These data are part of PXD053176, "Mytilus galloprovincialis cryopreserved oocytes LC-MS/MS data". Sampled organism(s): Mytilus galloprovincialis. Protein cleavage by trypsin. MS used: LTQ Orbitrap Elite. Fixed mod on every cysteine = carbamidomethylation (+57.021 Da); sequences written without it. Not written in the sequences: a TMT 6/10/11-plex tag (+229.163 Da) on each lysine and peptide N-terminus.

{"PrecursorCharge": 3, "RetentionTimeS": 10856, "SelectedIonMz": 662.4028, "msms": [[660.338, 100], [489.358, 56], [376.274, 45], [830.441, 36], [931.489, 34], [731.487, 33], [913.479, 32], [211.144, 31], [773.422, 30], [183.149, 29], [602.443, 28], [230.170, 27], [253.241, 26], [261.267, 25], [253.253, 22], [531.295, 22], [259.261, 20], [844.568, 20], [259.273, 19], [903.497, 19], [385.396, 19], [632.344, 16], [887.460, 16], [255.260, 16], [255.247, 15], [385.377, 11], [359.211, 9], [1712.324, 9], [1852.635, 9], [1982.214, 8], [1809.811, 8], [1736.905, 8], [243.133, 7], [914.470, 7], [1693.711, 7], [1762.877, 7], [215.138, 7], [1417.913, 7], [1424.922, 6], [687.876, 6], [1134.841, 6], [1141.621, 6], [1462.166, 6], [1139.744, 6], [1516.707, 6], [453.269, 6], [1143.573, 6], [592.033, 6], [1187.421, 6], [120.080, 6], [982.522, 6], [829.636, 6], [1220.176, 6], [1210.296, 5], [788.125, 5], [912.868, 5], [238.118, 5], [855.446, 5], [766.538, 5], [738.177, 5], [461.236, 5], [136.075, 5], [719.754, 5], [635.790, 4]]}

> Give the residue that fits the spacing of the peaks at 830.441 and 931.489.
The residue matching the gap of 101.048 is threonine (T), residue mass 101.048.

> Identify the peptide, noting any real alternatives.
EATEIGTPLIELLK - 0.99

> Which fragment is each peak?
376.274 → y1
489.358 → y2
602.443 → y3
731.487 → y4
844.568 → y5
359.211 → b1
531.295 → b3
660.338 → b4
773.422 → b5
830.441 → b6
931.489 → b7
1141.621 → b9
913.479 → b7-H2O
632.344 → a4
903.497 → a7
183.149 → int. PL-CO
211.144 → int. PL
215.138 → int. EI-CO
243.133 → int. EI
453.269 → int. PLIE
230.170 → tag ion

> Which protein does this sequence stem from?
Small ribosomal subunit protein mS29 (MGAL_10B026327, A0A8B6FYB5), residues 227 to 240.

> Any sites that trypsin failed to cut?
No, none.

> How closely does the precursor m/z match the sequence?
From the calculated m/z, 662.4027, an error of +0.2 ppm follows.

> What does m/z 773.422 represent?
m/z 773.422 is due to b5, that is, the first 5 residues (EATEI), charge 1+.